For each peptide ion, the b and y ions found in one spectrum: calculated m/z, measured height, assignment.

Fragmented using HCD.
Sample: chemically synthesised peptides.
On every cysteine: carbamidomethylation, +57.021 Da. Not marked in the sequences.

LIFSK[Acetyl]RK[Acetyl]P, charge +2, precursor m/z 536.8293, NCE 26
```
116.071   11 (y(1))
227.175   36 (b(2))
350.211   4 (y(5)^2)
374.244   5 (b(3))
423.745   64 (y(6)^2)
442.277   5 (y(3))
479.298   8 (b(7)^2)
480.287   7 (y(7)^2)
612.383   10 (y(4))
699.415   33 (y(5))
846.483   100 (y(6))
957.588   9 (b(7))
959.567   2 (y(7))
```

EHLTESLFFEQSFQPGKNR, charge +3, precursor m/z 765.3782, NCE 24
```
267.109   82 (b(2))
286.169   9 (y(5)^2)
289.162   5 (y(2))
380.193   45 (b(3))
481.241   9 (b(4))
531.278   9 (y(9)^2)
571.331   41 (y(5))
595.799   5 (y(10)^2)
610.283   5 (b(5))
669.333   9 (y(11)^2)
699.390   14 (y(6))
742.868   18 (y(12)^2)
799.410   9 (y(13)^2)
810.399   9 (b(7))
842.926   27 (y(14)^2)
846.458   9 (y(7))
907.447   27 (y(15)^2)
933.490   14 (y(8))
939.439   5 (b(16)^2)
957.971   91 (y(16)^2)
1014.513   100 (y(17)^2)
1061.549   5 (y(9))
```

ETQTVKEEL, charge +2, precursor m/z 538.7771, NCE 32
```
132.102   60 (y(1))
231.098   23 (b(2))
261.145   3 (y(2))
423.732   4 (y(7)^2)
460.204   4 (b(4))
518.282   100 (y(4))
617.350   38 (y(5))
718.398   59 (y(6))
816.410   11 (b(7))
846.457   18 (y(7))
945.452   12 (b(8))
```

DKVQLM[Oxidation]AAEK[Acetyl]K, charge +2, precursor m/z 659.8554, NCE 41
```
147.113   21 (y(1))
244.129   56 (b(2))
317.218   100 (y(2))
343.198   46 (b(3))
446.261   23 (y(3))
471.256   7 (b(4))
517.298   26 (y(4))
584.340   5 (b(5))
588.335   27 (y(5))
735.371   10 (y(6))
848.455   7 (y(7))
976.513   6 (y(8))
```

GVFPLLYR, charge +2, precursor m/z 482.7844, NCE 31
```
157.097   9 (b(2))
175.119   6 (y(1))
304.166   3 (b(3))
331.205   58 (y(5)^2)
338.182   5 (y(2))
404.739   11 (y(6)^2)
451.266   19 (y(3))
564.350   28 (y(4))
661.403   100 (y(5))
808.472   24 (y(6))
```

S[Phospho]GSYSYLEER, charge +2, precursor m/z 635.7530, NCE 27
```
175.119   10 (y(1))
225.027   6 (b(2))
304.162   22 (y(2))
312.059   23 (b(3))
433.204   24 (y(3))
475.122   2 (b(4))
480.227   4 (y(7)^2)
546.288   32 (y(4))
709.352   49 (y(5))
796.384   100 (y(6))
959.447   65 (y(7))
1046.479   4 (y(8))
```

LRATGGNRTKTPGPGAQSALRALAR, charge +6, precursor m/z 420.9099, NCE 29
```
175.119   24 (y(1))
246.156   5 (y(2))
270.192   4 (b(2))
293.693   5 (y(5)^2)
341.230   2 (b(3))
350.235   42 (y(6)^2)
359.240   4 (y(3))
385.753   40 (y(7)^2)
404.239   3 (y(12)^3)
413.736   3 (b(8)^2)
418.574   2 (b(12)^3)
423.246   5 (y(13)^3)
429.269   100 (y(8)^2)
430.277   21 (y(4))
437.581   26 (b(13)^3)
442.277   2 (b(4))
455.597   4 (y(14)^3)
464.260   5 (b(9)^2)
469.932   3 (b(14)^3)
488.939   20 (b(15)^3)
489.279   22 (y(15)^3)
493.299   13 (y(9)^2)
512.618   27 (b(16)^3)
528.307   12 (b(10)^2)
528.817   7 (y(10)^2)
555.304   5 (b(17)^3)
557.328   7 (y(11)^2)
578.831   5 (b(11)^2)
605.854   3 (y(12)^2)
634.365   4 (y(13)^2)
655.868   10 (b(13)^2)
682.891   1 (y(14)^2)
```